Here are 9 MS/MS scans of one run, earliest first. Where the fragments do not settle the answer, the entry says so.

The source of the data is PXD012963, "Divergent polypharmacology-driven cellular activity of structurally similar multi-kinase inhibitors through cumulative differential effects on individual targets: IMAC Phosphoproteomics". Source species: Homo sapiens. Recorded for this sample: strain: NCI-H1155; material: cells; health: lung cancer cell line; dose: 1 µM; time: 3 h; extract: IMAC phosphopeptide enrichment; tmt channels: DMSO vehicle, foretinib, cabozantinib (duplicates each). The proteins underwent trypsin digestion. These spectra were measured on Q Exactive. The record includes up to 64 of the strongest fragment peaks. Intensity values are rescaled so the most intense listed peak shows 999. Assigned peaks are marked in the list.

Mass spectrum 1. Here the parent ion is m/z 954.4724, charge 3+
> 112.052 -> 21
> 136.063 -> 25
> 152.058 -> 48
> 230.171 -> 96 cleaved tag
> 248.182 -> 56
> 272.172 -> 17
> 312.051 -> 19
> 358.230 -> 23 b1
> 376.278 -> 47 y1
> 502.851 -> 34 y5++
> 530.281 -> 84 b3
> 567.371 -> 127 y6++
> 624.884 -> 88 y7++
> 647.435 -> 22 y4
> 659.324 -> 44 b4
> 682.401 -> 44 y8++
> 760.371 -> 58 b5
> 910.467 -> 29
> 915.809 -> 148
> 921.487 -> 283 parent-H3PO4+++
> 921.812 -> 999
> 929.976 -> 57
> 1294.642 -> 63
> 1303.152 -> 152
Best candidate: [+229.1629]-QGDETPS[+79.9663]TNNGSDDEK[+229.1629]TGLK[+229.1629] as its M+1 isotope (confidence 35%); alternatively [+229.1629]-QGDETPSTNNGS[+79.9663]DDEK[+229.1629]TGLK[+229.1629] as its M+1 isotope (confidence 30%); alternatively [+229.1629]-QGDETPST[+79.9663]NNGSDDEK[+229.1629]TGLK[+229.1629] as its M+1 isotope (confidence 15%); alternatively [+229.1629]-QGDETPS[+79.9663]TNN[+0.9840]GSDDEK[+229.1629]TGLK[+229.1629] (confidence 10%)
Source protein: Rab GTPase-activating protein 1 (RABGAP1, Q9Y3P9); Protein positions: 31-50; Observed mass: 2860.395 Da (M+1 peak)

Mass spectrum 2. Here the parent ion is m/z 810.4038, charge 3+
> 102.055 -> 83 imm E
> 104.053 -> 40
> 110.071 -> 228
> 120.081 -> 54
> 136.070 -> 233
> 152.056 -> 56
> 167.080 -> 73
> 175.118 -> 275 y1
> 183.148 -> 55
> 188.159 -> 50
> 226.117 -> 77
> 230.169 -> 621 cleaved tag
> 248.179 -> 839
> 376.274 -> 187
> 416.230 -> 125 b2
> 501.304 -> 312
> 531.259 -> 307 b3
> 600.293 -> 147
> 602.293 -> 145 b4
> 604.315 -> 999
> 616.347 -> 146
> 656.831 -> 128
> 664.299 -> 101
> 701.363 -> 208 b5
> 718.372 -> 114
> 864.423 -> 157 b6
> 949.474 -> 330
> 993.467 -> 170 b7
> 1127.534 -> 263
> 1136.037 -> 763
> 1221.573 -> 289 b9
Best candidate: [+229.1629]-ADDAVYELDGK[+229.1629]ELC[+58.0055]SER (confidence 90%)
Source protein: Serine/arginine-rich splicing factor 5 (SRSF5, Q13243); Protein positions: 50-66; Observed mass: 2428.190 Da

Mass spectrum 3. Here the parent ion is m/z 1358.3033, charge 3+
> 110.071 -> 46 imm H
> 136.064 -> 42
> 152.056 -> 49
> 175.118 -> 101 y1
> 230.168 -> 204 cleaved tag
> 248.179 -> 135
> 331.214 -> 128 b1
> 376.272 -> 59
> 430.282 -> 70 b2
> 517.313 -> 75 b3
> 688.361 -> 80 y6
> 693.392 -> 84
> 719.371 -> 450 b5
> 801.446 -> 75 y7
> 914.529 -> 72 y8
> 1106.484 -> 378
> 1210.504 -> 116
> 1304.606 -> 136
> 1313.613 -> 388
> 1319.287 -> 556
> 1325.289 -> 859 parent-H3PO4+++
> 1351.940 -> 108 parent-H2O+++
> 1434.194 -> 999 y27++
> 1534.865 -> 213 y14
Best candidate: [+229.1629]-TVSSDGC[+58.0055]ST[+79.9663]PSREEGGC[+58.0055]SLASTPATTLHLLQLSGQR as its M+1 isotope (confidence 55%); alternatively [+229.1629]-TVSSDGC[+58.0055]S[+79.9663]TPSREEGGC[+58.0055]SLASTPATTLHLLQLSGQR as its M+1 isotope (confidence 10%); alternatively [+229.1629]-TVSSDGC[+58.0055]STPSREEGGC[+58.0055]SLAST[+79.9663]PATTLHLLQLSGQR as its M+1 isotope (confidence 10%); alternatively something else (confidence 25%)
Observed mass: 4071.888 Da (M+1 peak)

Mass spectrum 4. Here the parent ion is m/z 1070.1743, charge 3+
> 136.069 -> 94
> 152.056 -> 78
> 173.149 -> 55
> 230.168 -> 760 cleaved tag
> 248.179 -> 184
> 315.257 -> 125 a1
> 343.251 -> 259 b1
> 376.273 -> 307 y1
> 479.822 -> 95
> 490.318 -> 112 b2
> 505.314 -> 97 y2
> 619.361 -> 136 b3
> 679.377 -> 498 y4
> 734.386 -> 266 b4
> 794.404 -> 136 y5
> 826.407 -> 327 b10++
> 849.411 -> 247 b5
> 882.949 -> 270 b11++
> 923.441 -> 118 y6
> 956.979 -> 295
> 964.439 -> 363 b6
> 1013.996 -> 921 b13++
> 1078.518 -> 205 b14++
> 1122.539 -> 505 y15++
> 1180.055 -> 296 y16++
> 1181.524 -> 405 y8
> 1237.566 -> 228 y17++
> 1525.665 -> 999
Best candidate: [+229.1629]-LFEDDDSNEK[+229.1629]LFDEEEDSSEK[+229.1629] as its M+1 isotope (confidence 99%)
Monoisotopic mass: 3206.5235 Da; Source protein: 17S U2 SnRNP complex component HTATSF1 (HTATSF1, O43719); Protein positions: 696-716; Observed mass: 3207.501 Da (M+1 peak)

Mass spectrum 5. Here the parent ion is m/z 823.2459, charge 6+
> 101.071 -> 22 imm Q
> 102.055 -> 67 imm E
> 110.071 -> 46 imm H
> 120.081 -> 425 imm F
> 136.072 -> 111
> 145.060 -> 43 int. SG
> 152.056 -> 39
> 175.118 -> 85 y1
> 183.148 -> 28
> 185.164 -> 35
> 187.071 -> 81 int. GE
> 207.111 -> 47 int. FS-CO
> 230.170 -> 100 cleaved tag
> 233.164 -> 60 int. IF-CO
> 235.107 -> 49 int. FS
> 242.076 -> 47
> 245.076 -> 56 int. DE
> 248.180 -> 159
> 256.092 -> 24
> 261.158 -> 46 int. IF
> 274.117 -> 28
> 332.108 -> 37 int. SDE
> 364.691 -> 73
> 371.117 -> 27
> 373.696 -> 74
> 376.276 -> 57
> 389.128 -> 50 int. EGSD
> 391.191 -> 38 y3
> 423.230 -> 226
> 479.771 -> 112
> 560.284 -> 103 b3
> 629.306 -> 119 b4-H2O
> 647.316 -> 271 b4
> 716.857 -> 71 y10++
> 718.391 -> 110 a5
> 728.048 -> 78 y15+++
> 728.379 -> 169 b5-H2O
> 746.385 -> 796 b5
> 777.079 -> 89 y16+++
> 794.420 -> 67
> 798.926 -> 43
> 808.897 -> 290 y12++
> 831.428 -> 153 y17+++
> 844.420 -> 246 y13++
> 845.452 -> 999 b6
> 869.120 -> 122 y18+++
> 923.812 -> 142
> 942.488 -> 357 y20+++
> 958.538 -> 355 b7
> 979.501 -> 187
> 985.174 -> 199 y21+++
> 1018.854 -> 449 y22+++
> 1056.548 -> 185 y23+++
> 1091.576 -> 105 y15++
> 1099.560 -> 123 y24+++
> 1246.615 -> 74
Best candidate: [+229.1629]-NTDSVVIFSGEGSDELTQGYIYFHK[+229.1629]APSPEK[+229.1629]AEEESER as its M+1 isotope (confidence 90%); alternatively [+229.1629]-NTDSVVIFSGEGSDELTQ[+0.9840]GYIYFHK[+229.1629]APSPEK[+229.1629]AEEESER (confidence 10%)
Monoisotopic mass: 4932.4550 Da; Source protein: Asparagine synthetase [glutamine-hydrolyzing] (ASNS, P08243); Protein positions: 355-392; Observed mass: 4933.432 Da (M+1 peak)

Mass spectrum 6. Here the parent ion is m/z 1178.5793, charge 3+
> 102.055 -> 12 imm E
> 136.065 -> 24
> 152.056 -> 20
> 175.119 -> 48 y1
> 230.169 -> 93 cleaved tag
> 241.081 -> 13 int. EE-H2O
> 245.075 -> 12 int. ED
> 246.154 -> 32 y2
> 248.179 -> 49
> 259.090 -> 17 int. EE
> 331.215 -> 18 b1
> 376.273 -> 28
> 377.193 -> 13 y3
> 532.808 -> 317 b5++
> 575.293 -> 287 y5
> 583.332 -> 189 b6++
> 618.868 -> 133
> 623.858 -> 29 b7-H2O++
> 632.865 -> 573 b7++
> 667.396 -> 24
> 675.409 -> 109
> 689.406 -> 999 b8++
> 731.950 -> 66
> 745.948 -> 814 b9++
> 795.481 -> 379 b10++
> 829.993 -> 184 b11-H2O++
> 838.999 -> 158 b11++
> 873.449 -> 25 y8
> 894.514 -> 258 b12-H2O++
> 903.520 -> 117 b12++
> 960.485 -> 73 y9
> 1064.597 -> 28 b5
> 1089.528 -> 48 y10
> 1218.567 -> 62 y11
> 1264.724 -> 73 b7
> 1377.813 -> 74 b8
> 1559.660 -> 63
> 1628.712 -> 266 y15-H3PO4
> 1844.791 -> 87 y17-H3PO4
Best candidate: [+229.1629]-TFNK[+229.1629]DTVIIVSEPS[+79.9663]EDEESQGLPTMAR as its M+2 isotope (confidence 95%)
Monoisotopic mass: 3530.7257 Da; Source protein: SWI/SNF-related matrix-associated actin-dependent regulator of chromatin subfamily A containing DEAD/H box 1 (SMARCAD1, Q9H4L7); Protein positions: 114-140; Observed mass: 3532.716 Da (M+2 peak)

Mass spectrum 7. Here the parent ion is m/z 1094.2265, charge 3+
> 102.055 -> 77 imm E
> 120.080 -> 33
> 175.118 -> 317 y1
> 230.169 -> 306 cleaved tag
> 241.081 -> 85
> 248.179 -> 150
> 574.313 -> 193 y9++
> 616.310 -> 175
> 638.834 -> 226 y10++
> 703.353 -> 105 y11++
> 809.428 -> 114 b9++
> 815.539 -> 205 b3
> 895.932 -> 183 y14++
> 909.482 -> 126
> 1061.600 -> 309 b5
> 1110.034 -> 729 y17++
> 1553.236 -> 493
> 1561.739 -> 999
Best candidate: [+229.1629]-IK[+229.1629]DMDLWEQQEEERITTMQLER as its M+1 isotope (confidence 90%)
Monoisotopic mass: 3278.6681 Da; Source protein: Eukaryotic translation initiation factor 3 subunit A (EIF3A, Q14152); Protein positions: 719-740; Observed mass: 3279.658 Da (M+1 peak)

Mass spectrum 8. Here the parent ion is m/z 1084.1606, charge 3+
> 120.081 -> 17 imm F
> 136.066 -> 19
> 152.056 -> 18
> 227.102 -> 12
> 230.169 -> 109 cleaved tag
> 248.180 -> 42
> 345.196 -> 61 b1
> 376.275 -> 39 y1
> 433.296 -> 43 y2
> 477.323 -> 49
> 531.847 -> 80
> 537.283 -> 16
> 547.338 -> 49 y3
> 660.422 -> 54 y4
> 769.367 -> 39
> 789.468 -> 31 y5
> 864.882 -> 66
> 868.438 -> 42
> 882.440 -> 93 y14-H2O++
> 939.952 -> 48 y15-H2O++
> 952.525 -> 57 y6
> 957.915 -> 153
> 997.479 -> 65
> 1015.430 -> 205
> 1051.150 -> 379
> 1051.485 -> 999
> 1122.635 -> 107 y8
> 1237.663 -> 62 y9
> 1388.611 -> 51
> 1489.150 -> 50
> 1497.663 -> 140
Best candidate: [+229.1629]-N[+0.9840]GY[+79.9663]GFVEFEDSRDADDAVYELNGK[+229.1629] as its M+1 isotope (confidence 50%); alternatively [+229.1629]-NGYGFVEFEDS[+79.9663]RDADDAVYELNGK[+229.1629] as its M+2 isotope (confidence 35%)
Source protein: Serine/arginine-rich splicing factor 6 (SRSF6, Q13247); Protein positions: 35-58; Observed mass: 3249.460 Da (M+1 peak)

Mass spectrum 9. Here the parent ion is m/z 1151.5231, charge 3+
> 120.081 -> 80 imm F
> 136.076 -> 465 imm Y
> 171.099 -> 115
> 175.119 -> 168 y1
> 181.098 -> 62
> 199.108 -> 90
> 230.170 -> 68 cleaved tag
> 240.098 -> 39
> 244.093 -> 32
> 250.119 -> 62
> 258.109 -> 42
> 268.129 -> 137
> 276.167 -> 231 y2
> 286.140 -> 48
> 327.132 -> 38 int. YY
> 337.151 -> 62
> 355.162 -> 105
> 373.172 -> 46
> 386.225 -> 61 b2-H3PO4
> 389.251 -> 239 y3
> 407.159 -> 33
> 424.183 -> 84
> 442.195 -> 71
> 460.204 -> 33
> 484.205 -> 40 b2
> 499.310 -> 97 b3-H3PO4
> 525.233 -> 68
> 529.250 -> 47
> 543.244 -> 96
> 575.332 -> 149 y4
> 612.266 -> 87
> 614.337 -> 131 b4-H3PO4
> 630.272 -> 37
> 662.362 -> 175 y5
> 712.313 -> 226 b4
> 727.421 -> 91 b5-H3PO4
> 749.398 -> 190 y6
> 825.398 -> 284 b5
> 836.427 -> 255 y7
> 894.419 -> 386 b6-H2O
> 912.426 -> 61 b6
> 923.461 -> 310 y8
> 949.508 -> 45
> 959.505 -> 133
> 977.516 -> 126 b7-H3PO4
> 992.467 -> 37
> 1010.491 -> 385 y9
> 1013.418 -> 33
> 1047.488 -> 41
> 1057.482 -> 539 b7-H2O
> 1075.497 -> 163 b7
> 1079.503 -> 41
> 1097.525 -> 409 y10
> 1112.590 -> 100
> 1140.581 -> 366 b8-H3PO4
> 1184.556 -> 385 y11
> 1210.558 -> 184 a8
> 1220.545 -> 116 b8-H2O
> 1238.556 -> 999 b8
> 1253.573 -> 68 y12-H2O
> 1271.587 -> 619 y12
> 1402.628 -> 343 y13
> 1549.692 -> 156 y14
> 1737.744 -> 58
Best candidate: [+229.1629]-SS[+79.9663]LDLSYYP[+15.9949]TSSSTSFMSSSSSSSSWLTR as its M+2 isotope (confidence 90%)
Monoisotopic mass: 3449.5061 Da; Source protein: Emerin (EMD, P50402); Protein positions: 175-203; Observed mass: 3451.547 Da (M+2 peak)